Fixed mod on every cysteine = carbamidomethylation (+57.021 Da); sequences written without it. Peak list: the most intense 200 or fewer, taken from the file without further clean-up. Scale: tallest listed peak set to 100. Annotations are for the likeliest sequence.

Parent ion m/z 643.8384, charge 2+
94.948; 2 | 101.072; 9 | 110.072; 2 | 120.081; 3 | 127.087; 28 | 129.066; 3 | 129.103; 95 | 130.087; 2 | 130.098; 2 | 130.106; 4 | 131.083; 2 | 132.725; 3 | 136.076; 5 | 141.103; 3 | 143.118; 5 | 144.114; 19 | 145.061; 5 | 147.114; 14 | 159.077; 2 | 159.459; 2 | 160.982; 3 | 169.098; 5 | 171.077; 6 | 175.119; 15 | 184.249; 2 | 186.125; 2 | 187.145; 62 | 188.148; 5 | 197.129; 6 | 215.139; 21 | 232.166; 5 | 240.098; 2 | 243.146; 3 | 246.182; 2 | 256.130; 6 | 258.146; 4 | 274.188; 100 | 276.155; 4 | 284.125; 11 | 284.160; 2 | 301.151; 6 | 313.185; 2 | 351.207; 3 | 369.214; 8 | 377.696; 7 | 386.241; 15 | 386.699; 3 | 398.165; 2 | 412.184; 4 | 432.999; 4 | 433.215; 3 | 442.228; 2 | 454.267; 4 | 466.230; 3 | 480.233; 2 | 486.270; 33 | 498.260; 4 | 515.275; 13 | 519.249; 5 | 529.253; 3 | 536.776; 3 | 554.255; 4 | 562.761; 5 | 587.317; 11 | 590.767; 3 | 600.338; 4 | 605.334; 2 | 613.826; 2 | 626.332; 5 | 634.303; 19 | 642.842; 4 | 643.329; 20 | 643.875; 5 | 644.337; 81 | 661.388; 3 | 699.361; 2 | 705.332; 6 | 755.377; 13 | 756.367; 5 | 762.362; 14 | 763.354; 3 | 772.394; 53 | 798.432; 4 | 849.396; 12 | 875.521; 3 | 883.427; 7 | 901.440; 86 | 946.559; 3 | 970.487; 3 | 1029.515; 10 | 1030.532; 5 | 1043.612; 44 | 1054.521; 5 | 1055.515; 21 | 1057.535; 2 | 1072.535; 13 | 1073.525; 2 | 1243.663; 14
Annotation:
y1+ +R: 175.119
y2+ +V: 274.188
y4+ +PD: 486.270
y5+ +T: 587.317
y7+ +QG: 772.394
y7++: 386.699
y8+ +E: 901.440
y9+ +K(carb): 1072.535
y9++: 536.776
b2+ +TL: 215.139
b3+ +K(carb): 386.241
b4+ +E: 515.275
y6-H2O+: 626.332
y7-NH3+: 755.377
y7-H2O++: 377.696
y8-H2O+: 883.427
y9-H2O+: 1054.521
y9-NH3+: 1055.515
b2-H2O+: 197.129
b3-NH3+: 369.214
b4-NH3+: 498.260
a2+: 187.145
GT-CO internal: 131.083
GT internal: 159.077
GTP internal: 256.130
K(carb)E internal: 301.151
imm. Q: 101.072
a2+ iso1: 188.148
Possible sequences:
  TLK(carb)EQGTPDVR (prob. 90%)
PTMs: carbamylation on K3; Formula: C53H91N17O20; Theoretical neutral mass: 1285.6626 Da; Precursor mass error: -0.3 ppm; Bonds covered: 7 of 10

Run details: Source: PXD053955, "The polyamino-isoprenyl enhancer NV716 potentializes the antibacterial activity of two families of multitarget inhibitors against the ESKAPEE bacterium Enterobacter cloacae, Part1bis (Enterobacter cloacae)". The biological material was derived from Enterobacter cloacae. Sample conditions: strain: ATCC 23355; material: cell lysate; extract: streptavidin enrichment of click-labelled proteins. Proteolysis: trypsin. Instrument | Q Exactive Plus. Where isotope peaks gave a fragment's charge, it was converted to its singly charged m/z.